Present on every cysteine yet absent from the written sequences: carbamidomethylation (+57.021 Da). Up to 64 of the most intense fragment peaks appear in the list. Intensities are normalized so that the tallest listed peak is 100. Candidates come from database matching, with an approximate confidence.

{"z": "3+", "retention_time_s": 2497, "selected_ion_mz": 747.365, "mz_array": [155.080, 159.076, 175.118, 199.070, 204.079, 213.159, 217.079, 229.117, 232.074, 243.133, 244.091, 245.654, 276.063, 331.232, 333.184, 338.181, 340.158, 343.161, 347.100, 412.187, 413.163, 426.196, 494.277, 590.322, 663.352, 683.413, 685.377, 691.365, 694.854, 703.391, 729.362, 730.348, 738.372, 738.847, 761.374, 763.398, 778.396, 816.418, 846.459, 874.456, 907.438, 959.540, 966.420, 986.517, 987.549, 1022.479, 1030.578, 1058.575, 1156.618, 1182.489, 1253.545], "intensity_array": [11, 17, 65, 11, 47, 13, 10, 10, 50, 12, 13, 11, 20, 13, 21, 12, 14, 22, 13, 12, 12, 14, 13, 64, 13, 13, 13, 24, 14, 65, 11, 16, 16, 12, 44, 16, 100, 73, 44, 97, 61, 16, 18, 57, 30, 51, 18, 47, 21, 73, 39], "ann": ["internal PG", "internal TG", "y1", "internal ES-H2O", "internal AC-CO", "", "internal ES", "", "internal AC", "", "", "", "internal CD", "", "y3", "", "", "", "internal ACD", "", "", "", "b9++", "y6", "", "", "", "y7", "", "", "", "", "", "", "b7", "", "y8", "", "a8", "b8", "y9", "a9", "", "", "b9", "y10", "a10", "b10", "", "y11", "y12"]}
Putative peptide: MVRPGYGLLACDESTGTVGTR
Probability: 99%
Molecular formula: C93H154N28O32S2; Calculated monoisotopic mass: 2239.0725 Da; Share of listed intensity explained: 66%; Bond coverage: 11 of 20; Protein: fructose-bisphosphate aldolase (PTTT1_LOCUS32960, A0A8J9X6Q1); Taxon: Phaeodactylum tricornutum; Order not shown by the fragments: M1-G7, G16-V18, G19-T20

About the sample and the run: The sample originates from Phaeodactylum tricornutum. Experimental condition: material: cells. Protein digestion was performed with trypsin. Instrument for these spectra: Q Exactive Plus.